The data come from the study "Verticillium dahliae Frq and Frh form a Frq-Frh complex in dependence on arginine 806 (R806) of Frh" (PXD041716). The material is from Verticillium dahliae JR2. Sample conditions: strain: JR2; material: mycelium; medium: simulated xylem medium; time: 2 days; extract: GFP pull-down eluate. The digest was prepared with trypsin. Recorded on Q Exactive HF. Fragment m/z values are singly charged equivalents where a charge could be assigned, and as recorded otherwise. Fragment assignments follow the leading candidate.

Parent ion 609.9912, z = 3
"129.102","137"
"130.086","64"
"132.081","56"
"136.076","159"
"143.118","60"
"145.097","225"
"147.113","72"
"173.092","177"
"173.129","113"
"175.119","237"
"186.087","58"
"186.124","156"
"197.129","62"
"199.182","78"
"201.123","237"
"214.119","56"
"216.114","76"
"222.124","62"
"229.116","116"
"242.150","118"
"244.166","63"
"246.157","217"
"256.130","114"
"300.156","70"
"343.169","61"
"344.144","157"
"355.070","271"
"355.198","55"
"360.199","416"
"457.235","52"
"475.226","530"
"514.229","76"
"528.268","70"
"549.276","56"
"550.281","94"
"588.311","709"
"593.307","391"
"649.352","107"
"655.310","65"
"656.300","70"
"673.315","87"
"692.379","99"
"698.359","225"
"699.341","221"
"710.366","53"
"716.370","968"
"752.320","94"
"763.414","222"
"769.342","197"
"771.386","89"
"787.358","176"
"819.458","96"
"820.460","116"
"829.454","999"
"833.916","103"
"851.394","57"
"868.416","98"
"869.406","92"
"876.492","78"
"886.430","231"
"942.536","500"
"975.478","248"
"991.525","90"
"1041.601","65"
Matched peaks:
mz,ion
175.119,y1+ +R
246.157,y2+ +A
360.199,y3+ +N
475.226,y4+ +D
588.311,y5+ +I
716.370,y6+ +Q
829.454,y7+ +L
942.536,y8+ +L
1041.601,y9+ +V
173.092,b2+ +TA
673.315,b7+
787.358,b8+ +N
886.430,b9+ +V
698.359,y6-H2O+
699.341,y6-NH3+
256.130,b3-H2O+
355.198,b4-H2O+
655.310,b7-H2O+
769.342,b8-H2O+
868.416,b9-H2O+
869.406,b9-NH3+
145.097,a2+
173.129,int TV-CO
186.087,int NA
186.124,int NV-CO
201.123,int TV
214.119,int NV
229.116,int ID
242.150,int LQ
ID: TATVDNANVLLQIDNAR - 0.99
Formula: C76H130N24O28
Calculated mass: 1826.9486 Da
Share of listed intensity explained: 67%
Bonds covered: 11 of 16
From protein: Keratin, type I cytoskeletal 14 (KRT14, P02533)
Observed mass: 1826.952 Da
Specificity: one end was not made by the enzyme
Residues the ladder does not order: T1-A2, T3-A7